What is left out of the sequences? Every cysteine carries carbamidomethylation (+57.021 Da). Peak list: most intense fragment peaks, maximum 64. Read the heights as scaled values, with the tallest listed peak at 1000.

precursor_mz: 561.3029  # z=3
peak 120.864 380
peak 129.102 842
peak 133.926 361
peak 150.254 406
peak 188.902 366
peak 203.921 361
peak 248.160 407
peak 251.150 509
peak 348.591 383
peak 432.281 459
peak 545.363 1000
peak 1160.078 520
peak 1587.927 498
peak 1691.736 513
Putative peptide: LHYHETDQILIATK
P(correct): 90%
Other possibilities: none in contention
Bond coverage: 4 of 13; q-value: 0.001; Source protein: Cupin type-2 domain-containing protein (NVIE_011740, A0A060HQI6); Location: 55-68; Measured neutral mass: 1680.887 Da; Residues whose order the peaks leave open: L1-H2, Y3-I9, I11-A12, T13-K14
What each peak is:
129.102	y1-H2O
248.160	y2
251.150	b2
432.281	y4
545.363	y5

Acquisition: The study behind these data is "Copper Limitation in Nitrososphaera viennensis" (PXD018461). The sample material stems from Nitrososphaera viennensis EN76. Sample conditions: strain: EN76; material: cells; treatment: copper limitation (TETA chelator); time: 13 days; extract: TRIzol protein extract. Protease used: trypsin. Instrument: Q Exactive Plus. Where isotope peaks gave a fragment's charge, it was converted to its singly charged m/z.